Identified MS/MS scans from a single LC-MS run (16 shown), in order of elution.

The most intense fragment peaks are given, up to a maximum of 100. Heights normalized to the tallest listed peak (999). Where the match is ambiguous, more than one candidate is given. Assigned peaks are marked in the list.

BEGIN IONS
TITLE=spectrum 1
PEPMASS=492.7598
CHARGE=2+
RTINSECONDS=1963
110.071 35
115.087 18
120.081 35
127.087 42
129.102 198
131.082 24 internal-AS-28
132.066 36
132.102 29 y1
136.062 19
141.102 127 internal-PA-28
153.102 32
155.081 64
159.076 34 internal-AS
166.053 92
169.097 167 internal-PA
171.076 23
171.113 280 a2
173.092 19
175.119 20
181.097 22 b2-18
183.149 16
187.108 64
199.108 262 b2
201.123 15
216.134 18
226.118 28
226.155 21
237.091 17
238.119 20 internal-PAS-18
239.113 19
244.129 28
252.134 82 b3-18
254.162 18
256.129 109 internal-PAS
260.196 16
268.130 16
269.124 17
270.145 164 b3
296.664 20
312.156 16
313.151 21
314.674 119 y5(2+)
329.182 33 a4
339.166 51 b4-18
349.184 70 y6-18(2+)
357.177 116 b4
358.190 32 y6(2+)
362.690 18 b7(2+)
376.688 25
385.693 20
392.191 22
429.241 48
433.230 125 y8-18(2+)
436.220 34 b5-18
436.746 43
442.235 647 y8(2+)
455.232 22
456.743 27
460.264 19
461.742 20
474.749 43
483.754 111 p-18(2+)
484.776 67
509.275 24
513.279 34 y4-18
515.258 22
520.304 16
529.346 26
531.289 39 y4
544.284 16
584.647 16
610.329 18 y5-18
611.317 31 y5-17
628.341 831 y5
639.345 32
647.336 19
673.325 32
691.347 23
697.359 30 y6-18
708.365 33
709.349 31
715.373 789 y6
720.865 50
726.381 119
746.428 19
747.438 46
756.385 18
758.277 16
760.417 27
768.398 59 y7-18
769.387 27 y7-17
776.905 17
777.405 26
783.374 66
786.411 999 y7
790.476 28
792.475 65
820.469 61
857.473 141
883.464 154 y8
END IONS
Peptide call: TPASPNREL (very high)
Theoretical neutral mass: 983.5036 Da
Mass error: +1.5 ppm
Share of listed intensity explained: 71%
Precursor neutral mass: 983.505 Da
Looks chimeric with: KPLDNASKL (2+, m/z 493.29): 226.155 -> b2 | 260.196 -> y2 | 639.345 -> b6 | 647.336 -> y6 | 726.381 -> b7 | 760.417 -> y7 | 857.473 -> y8

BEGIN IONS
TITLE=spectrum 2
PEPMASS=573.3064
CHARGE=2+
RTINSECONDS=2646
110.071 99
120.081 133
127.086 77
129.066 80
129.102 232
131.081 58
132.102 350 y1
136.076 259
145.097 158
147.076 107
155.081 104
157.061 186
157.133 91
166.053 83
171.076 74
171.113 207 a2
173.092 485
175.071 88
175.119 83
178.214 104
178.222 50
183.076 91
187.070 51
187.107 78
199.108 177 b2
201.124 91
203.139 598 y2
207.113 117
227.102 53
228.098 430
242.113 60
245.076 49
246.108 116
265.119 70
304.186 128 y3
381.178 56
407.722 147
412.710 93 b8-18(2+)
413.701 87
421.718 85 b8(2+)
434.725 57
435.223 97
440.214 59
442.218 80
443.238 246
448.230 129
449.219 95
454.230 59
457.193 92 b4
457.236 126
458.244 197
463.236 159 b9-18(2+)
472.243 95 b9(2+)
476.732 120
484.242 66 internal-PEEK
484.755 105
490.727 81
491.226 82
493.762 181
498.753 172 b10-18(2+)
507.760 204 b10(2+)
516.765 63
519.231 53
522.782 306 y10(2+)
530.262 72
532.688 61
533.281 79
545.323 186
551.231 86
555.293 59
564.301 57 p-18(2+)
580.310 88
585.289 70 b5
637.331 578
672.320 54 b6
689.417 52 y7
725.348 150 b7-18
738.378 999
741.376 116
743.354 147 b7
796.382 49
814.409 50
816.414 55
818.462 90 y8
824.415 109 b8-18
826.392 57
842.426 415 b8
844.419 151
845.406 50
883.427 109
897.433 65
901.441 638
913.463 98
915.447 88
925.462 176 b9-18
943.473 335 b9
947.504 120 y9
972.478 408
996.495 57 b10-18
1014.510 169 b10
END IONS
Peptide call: TPEEKSAVTAL (very high)
Theoretical neutral mass: 1144.5976 Da
Mass error: +0.6 ppm
Share of listed intensity explained: 32%
Precursor neutral mass: 1144.598 Da

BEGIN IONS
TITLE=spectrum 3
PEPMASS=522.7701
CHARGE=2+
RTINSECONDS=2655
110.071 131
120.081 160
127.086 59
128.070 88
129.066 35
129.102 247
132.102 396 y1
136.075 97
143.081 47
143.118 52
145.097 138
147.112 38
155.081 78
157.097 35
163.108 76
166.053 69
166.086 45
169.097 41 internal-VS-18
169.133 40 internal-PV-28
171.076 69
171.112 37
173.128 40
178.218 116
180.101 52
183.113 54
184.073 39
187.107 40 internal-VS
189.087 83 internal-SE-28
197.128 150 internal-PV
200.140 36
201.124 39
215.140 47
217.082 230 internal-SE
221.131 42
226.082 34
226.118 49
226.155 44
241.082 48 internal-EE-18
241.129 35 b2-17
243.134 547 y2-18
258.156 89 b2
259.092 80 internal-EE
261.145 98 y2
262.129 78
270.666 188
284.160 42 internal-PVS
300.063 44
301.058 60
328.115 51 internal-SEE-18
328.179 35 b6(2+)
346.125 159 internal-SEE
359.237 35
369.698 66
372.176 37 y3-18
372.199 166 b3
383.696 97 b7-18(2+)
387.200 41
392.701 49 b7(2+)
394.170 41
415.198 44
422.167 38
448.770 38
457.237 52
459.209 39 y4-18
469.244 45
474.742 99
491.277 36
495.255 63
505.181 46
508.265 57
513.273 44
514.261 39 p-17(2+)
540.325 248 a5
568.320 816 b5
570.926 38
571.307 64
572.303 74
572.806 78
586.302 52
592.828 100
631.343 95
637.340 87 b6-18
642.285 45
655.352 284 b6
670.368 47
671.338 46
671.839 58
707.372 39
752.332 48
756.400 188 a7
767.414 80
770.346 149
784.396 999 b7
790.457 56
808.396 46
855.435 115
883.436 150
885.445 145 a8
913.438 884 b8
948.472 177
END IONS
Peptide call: TRNPVSEEL (very high)
Theoretical neutral mass: 1043.5247 Da
Mass error: +0.9 ppm
Share of listed intensity explained: 57%
Precursor neutral mass: 1043.526 Da

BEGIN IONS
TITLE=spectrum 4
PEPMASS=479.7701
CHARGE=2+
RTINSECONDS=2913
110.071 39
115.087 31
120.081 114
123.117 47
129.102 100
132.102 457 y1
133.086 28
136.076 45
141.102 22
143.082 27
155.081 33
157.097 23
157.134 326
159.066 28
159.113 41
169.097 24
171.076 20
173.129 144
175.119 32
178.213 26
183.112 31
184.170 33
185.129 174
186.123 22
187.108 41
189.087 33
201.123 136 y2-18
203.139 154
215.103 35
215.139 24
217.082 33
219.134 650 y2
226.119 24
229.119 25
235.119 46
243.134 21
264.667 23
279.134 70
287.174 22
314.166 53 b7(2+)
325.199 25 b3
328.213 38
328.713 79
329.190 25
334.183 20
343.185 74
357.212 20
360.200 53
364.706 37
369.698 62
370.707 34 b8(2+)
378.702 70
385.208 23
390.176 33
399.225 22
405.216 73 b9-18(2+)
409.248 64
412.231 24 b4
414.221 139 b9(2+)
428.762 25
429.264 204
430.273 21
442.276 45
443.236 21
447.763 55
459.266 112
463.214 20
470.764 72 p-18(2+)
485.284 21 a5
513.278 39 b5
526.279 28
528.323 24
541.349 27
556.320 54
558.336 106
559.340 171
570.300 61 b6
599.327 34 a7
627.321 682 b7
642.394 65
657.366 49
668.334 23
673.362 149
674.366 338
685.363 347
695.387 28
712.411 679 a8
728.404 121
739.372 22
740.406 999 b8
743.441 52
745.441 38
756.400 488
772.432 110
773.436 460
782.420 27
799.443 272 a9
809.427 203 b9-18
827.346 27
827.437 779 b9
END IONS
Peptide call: RPASTGGLSL (very high)
Theoretical neutral mass: 957.5243 Da
Mass error: +1.4 ppm
Share of listed intensity explained: 48%
Precursor neutral mass: 957.526 Da
Looks chimeric with: AIVDVVANR (2+, m/z 478.78): 175.119 -> y1 | 185.129 -> b2 | 360.200 -> y3 | 399.225 -> b4 | 459.266 -> y4 | 558.336 -> y5 | 673.362 -> y6 | 772.432 -> y7

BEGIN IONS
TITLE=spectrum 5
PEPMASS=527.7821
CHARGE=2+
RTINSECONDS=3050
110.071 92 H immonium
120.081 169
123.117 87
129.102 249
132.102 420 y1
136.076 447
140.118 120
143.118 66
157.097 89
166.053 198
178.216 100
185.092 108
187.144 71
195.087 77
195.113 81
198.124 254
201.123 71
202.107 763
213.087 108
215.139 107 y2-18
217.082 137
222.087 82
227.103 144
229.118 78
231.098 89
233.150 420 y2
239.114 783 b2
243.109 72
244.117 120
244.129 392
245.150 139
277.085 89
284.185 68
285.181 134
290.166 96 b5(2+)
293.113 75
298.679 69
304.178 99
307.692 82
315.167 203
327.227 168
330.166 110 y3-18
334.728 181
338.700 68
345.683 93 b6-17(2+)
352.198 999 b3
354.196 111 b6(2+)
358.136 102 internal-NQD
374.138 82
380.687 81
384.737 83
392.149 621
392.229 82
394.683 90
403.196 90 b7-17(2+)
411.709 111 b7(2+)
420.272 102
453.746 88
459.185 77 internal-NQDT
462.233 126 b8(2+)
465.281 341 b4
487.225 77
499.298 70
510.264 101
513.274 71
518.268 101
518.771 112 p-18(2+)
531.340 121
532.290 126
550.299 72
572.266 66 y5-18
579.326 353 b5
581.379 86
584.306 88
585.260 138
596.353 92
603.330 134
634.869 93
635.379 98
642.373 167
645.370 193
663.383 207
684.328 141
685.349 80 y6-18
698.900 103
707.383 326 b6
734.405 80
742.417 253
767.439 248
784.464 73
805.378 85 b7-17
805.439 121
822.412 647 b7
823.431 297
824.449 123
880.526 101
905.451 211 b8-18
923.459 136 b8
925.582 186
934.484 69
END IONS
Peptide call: THLLNQDTL (very high)
Theoretical neutral mass: 1053.5455 Da
Mass error: +4.0 ppm
Share of listed intensity explained: 37%
Precursor neutral mass: 1053.550 Da

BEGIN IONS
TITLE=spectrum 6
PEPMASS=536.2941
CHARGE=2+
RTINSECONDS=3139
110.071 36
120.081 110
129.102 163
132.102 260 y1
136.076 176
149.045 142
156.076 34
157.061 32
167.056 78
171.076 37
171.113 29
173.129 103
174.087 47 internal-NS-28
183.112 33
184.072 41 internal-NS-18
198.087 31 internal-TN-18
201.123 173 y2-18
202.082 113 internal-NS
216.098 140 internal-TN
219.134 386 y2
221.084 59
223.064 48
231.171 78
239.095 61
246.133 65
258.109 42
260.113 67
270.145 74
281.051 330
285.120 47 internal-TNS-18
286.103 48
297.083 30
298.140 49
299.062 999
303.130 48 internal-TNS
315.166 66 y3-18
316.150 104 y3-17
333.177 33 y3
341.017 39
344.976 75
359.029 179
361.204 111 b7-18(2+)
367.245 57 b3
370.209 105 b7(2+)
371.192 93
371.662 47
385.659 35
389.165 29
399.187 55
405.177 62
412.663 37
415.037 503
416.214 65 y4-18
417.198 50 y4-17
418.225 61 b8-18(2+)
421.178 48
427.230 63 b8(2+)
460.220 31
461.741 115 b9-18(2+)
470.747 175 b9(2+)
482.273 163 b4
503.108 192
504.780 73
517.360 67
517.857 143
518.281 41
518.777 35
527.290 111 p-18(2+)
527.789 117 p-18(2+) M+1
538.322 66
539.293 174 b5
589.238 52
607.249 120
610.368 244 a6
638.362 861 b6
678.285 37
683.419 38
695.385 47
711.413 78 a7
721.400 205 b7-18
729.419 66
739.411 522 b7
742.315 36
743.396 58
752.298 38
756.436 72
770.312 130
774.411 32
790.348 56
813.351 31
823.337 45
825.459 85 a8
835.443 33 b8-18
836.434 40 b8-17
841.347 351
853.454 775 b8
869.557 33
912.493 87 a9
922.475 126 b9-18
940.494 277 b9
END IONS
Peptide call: RPLDGVTNSL (very high)
Theoretical neutral mass: 1070.5720 Da
Mass error: +1.5 ppm
Share of listed intensity explained: 51%
Precursor neutral mass: 1070.574 Da

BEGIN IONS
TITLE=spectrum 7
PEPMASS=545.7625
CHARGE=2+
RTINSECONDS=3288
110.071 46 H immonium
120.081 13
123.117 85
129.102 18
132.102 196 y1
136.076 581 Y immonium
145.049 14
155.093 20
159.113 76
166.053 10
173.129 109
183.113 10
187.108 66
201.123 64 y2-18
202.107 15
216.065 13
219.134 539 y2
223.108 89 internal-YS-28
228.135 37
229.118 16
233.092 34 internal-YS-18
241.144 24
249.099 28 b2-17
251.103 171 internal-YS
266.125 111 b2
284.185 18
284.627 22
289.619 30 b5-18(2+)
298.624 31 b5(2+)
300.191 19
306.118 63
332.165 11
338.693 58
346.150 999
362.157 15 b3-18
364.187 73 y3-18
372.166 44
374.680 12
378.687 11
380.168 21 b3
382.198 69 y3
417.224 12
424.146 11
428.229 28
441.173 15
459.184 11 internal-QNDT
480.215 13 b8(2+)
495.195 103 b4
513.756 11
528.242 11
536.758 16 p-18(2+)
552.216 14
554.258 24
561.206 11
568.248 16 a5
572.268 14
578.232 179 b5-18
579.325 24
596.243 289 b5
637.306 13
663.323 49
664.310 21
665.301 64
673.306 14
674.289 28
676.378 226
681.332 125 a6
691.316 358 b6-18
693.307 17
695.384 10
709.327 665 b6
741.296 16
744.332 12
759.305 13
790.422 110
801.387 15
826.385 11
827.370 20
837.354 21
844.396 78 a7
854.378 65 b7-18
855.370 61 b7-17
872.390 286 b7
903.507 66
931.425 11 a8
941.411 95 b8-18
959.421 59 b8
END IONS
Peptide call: HQNDTIYSL (very high)
Theoretical neutral mass: 1089.5091 Da
Mass error: +1.2 ppm
Share of listed intensity explained: 63%
Precursor neutral mass: 1089.510 Da
Looks chimeric with: SVINPGAIYR (2+, m/z 545.31): 187.108 -> b2 | 300.191 -> b3 | 579.325 -> y5 | 676.378 -> y6 | 790.422 -> y7 | 903.507 -> y8

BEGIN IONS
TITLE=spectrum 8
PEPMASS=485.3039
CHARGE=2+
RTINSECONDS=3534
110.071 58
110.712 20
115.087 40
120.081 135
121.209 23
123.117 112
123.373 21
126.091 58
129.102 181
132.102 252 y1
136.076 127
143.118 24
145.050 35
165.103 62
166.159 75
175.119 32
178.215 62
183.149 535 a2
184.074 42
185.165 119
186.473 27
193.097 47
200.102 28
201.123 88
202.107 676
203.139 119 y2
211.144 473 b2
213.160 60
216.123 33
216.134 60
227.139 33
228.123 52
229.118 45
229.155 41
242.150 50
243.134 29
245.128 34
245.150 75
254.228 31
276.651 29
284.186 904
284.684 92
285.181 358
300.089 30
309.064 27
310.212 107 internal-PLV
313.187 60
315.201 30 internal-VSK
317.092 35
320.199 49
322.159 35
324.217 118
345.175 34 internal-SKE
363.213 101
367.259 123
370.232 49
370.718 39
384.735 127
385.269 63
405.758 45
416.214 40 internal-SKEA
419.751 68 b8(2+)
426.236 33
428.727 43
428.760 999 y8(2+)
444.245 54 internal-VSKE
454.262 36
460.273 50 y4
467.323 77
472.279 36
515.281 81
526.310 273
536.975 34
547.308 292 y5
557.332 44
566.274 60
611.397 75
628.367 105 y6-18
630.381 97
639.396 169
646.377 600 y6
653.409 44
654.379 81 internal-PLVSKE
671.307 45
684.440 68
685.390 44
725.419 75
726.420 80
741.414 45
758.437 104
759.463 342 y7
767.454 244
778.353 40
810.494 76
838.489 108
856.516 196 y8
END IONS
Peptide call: IPLVSKEAL (very high)
Theoretical neutral mass: 968.5906 Da
Mass error: +2.7 ppm
Share of listed intensity explained: 39%
Precursor neutral mass: 968.593 Da

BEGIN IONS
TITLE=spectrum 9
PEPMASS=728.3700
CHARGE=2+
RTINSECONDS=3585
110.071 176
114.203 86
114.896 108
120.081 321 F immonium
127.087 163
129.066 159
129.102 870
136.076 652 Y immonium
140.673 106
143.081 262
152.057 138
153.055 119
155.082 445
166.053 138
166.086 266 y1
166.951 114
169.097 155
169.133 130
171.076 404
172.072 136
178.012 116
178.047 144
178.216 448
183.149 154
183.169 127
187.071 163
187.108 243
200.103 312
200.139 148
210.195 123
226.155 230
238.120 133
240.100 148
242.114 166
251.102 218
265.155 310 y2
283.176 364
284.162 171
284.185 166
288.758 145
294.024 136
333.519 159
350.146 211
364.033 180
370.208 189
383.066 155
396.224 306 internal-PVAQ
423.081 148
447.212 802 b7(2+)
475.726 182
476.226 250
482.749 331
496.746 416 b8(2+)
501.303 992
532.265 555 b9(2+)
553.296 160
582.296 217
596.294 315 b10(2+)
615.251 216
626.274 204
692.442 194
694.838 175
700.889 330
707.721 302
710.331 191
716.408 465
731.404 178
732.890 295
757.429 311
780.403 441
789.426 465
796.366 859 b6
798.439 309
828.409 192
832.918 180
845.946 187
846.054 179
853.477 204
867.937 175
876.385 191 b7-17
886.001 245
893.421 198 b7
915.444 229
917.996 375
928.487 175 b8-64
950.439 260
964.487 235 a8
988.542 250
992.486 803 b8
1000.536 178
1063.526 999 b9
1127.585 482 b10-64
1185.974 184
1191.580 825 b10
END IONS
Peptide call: IYM(+15.99)RSEPVAQVF (very high)
Theoretical neutral mass: 1454.7228 Da
Mass error: +1.8 ppm
Share of listed intensity explained: 33%
Precursor neutral mass: 1454.725 Da

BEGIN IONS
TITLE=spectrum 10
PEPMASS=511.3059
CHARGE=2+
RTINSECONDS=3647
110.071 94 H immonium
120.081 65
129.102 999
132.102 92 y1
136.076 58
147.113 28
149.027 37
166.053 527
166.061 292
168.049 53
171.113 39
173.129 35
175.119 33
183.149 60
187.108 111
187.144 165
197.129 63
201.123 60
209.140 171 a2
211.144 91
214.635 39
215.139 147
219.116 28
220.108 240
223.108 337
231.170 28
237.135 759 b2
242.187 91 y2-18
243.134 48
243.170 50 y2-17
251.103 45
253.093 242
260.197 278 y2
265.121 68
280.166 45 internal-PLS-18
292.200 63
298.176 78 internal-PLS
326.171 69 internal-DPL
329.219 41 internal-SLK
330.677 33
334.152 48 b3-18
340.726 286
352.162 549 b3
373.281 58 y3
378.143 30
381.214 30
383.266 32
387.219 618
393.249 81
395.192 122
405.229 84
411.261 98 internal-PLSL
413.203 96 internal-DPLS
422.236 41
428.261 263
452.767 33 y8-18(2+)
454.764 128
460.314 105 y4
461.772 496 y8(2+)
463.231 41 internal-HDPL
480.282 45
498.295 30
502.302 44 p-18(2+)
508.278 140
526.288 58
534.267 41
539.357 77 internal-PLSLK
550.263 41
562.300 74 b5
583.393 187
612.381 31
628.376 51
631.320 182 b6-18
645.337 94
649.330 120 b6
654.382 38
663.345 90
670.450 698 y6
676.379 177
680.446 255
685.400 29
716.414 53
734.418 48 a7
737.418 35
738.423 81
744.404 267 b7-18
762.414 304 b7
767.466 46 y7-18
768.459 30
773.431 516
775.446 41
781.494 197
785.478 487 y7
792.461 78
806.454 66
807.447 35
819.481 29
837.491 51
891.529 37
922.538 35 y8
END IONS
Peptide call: VHDPLSLKL (very high)
Theoretical neutral mass: 1020.5968 Da
Mass error: +0.5 ppm
Share of listed intensity explained: 41%
Precursor neutral mass: 1020.597 Da

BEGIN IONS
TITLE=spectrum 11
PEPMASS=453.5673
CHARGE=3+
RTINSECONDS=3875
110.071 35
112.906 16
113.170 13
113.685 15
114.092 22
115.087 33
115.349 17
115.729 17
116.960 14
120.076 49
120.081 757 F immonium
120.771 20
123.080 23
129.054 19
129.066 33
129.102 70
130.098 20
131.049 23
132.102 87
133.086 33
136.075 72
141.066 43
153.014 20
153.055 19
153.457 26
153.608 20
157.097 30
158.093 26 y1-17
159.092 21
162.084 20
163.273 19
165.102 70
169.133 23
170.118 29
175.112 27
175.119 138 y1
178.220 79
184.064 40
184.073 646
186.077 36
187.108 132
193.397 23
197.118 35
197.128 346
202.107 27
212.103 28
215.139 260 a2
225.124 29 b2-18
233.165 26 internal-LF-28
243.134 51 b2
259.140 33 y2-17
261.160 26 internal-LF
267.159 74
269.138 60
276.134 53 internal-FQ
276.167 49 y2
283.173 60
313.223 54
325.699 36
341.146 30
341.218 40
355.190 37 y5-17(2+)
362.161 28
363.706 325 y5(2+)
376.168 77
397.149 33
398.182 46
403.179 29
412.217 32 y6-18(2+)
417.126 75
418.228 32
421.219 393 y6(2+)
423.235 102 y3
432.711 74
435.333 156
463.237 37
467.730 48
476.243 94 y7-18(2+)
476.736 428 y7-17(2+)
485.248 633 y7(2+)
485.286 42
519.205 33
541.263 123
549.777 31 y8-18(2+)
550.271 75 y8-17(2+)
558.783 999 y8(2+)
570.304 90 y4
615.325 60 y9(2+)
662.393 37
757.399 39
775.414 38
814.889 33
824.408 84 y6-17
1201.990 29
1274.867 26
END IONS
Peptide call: ELFQDRFFTR (very high)
Theoretical neutral mass: 1357.6779 Da
Mass error: +1.6 ppm
Share of listed intensity explained: 56%
Precursor neutral mass: 1357.680 Da

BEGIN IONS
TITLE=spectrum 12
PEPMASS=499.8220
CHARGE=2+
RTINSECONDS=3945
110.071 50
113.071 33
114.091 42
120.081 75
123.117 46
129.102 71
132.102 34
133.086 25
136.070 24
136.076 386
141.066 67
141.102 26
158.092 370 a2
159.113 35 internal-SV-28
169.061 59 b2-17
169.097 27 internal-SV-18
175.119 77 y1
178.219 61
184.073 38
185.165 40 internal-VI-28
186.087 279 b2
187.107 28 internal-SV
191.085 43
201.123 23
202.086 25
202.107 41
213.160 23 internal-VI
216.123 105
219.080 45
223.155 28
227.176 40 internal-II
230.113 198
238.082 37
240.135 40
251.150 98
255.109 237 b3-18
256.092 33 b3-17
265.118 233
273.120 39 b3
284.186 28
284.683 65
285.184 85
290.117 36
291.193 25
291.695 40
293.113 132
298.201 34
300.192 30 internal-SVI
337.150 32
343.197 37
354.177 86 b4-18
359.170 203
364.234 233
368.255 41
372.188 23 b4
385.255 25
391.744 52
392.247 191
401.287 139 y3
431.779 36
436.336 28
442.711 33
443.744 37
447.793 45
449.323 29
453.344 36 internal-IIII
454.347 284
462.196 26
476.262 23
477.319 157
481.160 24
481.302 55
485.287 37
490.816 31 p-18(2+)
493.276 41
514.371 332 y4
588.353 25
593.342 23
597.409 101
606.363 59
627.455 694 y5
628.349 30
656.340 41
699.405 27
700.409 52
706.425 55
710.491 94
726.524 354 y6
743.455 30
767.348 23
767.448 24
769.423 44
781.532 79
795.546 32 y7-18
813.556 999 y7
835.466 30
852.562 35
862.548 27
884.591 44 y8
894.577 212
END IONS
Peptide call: NASVIIIIR (very high)
Theoretical neutral mass: 997.6284 Da
Mass error: +1.0 ppm
Share of listed intensity explained: 45%
Precursor neutral mass: 997.629 Da

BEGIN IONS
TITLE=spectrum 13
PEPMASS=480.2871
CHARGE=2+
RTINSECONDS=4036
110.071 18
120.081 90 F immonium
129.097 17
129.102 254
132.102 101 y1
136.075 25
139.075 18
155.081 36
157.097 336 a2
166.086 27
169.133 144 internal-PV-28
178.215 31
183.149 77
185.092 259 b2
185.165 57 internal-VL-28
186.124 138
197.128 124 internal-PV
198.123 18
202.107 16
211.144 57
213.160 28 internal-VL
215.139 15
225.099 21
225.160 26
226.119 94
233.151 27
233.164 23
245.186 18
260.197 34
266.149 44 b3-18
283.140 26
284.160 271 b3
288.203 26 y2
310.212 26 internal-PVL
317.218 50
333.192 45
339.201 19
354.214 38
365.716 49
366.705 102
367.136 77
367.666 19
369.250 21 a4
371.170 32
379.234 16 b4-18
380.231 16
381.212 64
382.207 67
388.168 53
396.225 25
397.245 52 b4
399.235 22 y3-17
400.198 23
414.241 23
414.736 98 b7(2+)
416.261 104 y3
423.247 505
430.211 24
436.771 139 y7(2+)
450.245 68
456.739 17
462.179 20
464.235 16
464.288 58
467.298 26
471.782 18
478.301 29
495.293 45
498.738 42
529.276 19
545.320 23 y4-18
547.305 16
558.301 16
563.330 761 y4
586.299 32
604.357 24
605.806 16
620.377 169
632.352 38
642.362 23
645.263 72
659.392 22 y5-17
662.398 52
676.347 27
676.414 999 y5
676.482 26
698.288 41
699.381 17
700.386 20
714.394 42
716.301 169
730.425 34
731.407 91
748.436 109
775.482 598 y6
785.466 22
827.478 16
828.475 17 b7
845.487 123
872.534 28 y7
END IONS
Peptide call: SPVLFQRL (very high)
Theoretical neutral mass: 958.5600 Da
Mass error: -0.4 ppm
Share of listed intensity explained: 54%
Precursor neutral mass: 958.560 Da
Looks chimeric with: LPQGVFGKL (2+, m/z 479.79): 211.144 -> b2 | 260.197 -> y2 | 317.218 -> y3 | 339.201 -> b3 | 396.225 -> b4 | 464.288 -> y4 | 495.293 -> b5 | 620.377 -> y6 | 642.362 -> b6 | 699.381 -> b7 | 748.436 -> y7 | 827.478 -> b8 | 845.487 -> y8

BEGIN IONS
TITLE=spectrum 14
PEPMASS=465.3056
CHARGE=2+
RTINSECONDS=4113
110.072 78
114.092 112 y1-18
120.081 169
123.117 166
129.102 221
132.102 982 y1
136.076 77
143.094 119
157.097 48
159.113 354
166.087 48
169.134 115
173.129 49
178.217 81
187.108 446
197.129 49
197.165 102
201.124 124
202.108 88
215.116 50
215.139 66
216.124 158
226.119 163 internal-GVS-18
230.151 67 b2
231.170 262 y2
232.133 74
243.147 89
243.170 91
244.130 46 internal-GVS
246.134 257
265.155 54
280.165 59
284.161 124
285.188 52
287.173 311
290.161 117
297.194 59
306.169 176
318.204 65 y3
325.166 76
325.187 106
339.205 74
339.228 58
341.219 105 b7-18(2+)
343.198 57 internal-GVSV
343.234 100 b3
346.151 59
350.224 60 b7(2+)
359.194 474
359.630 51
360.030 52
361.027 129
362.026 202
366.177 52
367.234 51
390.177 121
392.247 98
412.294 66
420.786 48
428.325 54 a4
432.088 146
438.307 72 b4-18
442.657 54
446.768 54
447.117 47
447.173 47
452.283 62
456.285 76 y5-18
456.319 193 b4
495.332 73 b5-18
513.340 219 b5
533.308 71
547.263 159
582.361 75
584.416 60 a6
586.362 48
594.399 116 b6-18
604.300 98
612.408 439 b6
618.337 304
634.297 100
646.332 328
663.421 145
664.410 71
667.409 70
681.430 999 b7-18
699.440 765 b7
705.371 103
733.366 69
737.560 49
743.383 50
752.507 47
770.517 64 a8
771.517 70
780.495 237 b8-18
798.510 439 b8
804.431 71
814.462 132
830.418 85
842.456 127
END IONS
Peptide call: KTIIGVSVL (very high)
Theoretical neutral mass: 928.5957 Da
Mass error: +1.0 ppm
Share of listed intensity explained: 41%
Precursor neutral mass: 928.597 Da

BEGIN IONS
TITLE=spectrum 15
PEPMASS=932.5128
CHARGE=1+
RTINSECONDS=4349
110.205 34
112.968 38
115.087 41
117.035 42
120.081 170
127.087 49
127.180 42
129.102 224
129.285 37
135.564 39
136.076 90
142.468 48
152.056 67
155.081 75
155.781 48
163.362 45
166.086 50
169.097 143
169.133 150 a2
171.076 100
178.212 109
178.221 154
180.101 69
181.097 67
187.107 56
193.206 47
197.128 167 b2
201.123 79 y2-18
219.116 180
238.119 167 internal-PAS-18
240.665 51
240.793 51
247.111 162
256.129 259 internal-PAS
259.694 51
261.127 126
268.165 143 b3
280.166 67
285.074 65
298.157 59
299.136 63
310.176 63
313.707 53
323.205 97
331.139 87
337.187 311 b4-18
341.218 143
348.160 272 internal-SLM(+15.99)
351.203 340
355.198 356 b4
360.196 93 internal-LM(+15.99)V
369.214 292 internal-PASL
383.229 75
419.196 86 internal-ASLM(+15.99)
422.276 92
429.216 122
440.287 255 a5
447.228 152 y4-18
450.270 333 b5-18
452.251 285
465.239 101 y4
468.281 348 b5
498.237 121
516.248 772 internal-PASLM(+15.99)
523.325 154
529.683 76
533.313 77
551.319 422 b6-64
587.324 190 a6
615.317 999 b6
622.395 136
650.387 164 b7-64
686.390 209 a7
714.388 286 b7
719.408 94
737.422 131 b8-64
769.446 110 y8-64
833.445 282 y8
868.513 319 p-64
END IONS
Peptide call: VPASLM(+15.99)VSL (very high)
Theoretical neutral mass: 931.5049 Da
Mass error: +0.7 ppm
Share of listed intensity explained: 61%
Precursor neutral mass: 931.506 Da

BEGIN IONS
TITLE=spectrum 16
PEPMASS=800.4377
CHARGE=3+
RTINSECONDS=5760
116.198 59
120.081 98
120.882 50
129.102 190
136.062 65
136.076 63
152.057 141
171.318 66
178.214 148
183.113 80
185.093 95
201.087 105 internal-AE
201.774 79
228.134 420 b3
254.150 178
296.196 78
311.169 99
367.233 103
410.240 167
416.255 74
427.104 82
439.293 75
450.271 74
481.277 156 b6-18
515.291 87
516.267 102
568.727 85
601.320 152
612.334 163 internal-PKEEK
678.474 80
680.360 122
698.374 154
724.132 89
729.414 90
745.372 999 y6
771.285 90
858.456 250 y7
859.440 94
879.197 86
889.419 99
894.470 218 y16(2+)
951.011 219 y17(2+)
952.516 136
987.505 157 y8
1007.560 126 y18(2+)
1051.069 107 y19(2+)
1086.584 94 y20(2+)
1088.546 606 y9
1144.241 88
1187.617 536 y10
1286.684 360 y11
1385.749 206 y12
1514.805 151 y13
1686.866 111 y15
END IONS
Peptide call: AGVASLLTTAEVVVTEIPKEEKD (very high)
Theoretical neutral mass: 2398.2843 Da
Mass error: +2.9 ppm
Share of listed intensity explained: 58%
Precursor neutral mass: 2398.291 Da

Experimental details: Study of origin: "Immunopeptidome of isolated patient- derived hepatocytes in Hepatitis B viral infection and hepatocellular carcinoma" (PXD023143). Sample organism: Homo sapiens. The workflow contained no protease digestion step. Mass spectrometer Orbitrap Fusion Lumos, fragmentation HCD.